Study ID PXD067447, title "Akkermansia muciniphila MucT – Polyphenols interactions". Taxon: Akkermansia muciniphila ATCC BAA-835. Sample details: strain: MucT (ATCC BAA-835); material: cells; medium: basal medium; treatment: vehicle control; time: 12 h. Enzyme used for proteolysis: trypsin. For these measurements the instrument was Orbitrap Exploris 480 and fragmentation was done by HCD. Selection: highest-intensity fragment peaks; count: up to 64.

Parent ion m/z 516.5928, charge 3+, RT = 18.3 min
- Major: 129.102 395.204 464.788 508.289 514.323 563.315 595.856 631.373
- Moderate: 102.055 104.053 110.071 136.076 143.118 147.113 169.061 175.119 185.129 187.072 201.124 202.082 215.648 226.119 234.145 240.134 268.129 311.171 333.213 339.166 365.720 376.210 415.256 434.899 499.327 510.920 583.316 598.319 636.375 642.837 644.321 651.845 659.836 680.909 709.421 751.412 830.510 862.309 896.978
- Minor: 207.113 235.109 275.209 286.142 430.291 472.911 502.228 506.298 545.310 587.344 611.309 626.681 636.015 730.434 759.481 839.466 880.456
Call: MNHTALEDKLGYR, 0.99
Mods: none | Share of listed intensity explained: 21% | Cleavages seen: 8 of 12 | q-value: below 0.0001 | Precursor neutral mass: 1546.757 Da
Matched peaks: 508.289 is y4, 395.204 is y3, 175.119 is y1, 136.076 is imm Y, 110.071 is imm H, 104.053 is imm M, 102.055 is imm E, 583.316 is y10^2, 751.412 is y6, 510.920 is precursor-NH3^3, 434.899 is y11^3, 642.837 is y11-H2O^2, 651.845 is y11^2, 376.210 is y6^2, 880.456 is y7, 472.911 is y12^3